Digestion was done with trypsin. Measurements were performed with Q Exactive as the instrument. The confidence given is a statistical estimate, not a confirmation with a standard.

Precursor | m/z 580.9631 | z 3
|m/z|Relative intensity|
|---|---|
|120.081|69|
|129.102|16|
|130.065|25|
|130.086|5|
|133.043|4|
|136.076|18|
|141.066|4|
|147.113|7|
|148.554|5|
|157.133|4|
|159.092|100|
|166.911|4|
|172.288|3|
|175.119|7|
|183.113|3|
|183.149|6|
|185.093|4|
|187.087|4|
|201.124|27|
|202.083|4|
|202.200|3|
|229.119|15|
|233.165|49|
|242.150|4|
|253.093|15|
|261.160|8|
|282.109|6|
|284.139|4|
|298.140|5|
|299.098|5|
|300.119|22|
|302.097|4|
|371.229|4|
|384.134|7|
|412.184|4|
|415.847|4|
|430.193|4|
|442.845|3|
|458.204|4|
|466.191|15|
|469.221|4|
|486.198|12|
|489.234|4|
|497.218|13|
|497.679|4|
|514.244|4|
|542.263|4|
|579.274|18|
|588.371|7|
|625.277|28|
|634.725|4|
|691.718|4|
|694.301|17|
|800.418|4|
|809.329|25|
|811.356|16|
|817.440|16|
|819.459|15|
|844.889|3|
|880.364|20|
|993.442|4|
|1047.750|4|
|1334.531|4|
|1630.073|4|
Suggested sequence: HDMLQWINDSLQLK
Reliability: high
Calculated monoisotopic mass: 1739.8665 Da
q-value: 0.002
Residues whose order the peaks leave open: H1-D2, N8-D9, S10-L13
Matched peaks: 129.10 (y(1)-H2O+); 130.09 (y(1)-NH3+); 147.11 (y(1)+); 159.09 (Imm-W); 253.09 (b(2)+); 371.23 (y(3)-NH3+); 384.13 (b(3)+); 430.19 (int. INDS); 469.22 (a(4)+); 497.22 (b(4)+); 588.37 (y(5)+); 625.28 (b(5)+); 800.42 (y(7)-NH3+); 811.36 (b(6)+); 817.44 (y(7)+)
Probably mixed in: FIPSDWLADDIC[Carbamidomethyl]MR (3+, m/z 580.27): 175.12 (y(1)+); 261.16 (b(2)+); 466.19 (y(3)+); 579.27 (y(4)+); 694.30 (y(5)+); 809.33 (y(6)+); 880.36 (y(7)+)